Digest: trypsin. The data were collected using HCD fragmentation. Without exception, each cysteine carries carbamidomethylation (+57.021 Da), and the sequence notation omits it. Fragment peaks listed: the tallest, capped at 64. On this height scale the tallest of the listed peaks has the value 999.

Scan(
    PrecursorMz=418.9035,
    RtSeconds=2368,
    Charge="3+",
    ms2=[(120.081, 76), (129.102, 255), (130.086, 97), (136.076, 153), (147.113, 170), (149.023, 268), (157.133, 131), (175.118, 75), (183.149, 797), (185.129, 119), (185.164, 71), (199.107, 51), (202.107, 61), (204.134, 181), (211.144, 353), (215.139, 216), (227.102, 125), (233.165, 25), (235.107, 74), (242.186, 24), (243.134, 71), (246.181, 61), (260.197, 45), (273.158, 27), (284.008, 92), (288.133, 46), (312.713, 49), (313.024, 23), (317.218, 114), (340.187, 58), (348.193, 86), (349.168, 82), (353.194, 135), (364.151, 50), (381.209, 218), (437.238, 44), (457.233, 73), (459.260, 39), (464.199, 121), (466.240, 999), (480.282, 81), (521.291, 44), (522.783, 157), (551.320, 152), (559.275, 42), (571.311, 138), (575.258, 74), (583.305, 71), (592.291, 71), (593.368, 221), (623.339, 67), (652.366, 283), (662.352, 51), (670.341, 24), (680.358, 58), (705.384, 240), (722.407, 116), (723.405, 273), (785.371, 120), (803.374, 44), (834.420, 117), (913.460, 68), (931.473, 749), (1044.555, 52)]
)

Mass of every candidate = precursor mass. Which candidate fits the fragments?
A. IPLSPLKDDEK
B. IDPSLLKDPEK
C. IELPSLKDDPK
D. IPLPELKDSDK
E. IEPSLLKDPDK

IPLPELKDSDK, option D. b and y ions matched in the spectrum: 7 for A, 2 for B, 3 for C, 13 for D and 4 for E.

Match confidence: confident
Peak annotations:
mz,ion
129.102,y1-H2O+
130.086,y1-NH3+
147.113,y1+
183.149,a2+
199.107,int(PE-CO)
211.144,b2+
215.139,int(EL-CO)
227.102,int(PE)
242.186,int(LK)
243.134,int(EL)
340.187,int(LPE)
349.168,y3+
353.194,y6++
381.209,y10+++
437.238,int(PLPE)
457.233,y8-H2O++
464.199,y4+
466.240,y8++
522.783,y9++
571.311,y10++
583.305,int(PELKD)
592.291,y5+
670.341,int(PELKDS)
705.384,y6+
834.420,y7+
913.460,y8-H2O+
931.473,y8+
1044.555,y9+